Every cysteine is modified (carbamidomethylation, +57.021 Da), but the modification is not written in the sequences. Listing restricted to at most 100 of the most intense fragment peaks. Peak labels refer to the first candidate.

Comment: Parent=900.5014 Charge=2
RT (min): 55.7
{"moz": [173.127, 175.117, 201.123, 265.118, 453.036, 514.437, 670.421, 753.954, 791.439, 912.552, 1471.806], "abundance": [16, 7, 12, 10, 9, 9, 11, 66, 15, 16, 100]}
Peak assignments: a2 = 173.127; y1 = 175.117; b2 = 201.123; y6 = 670.421; y14-H2O^2 = 791.439; y8 = 912.552; y13 = 1471.806
Match: SLQPDTFVLEATLPIR
Match confidence: very likely
PTMs: none; Elemental formula: C82H134N20O25; Calculated monoisotopic mass: 1798.9829 Da; Error: +3.0 ppm; Share of listed intensity explained: 65%; Taxon: Toxoplasma gondii; Observed mass: 1798.988 Da; Order taken from the database: S1-L2, P4-V8, L9-E10, A11-I15

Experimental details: The biological material was derived from Toxoplasma gondii GT1. Protein cleavage by trypsin. Spectra from Q Exactive Plus.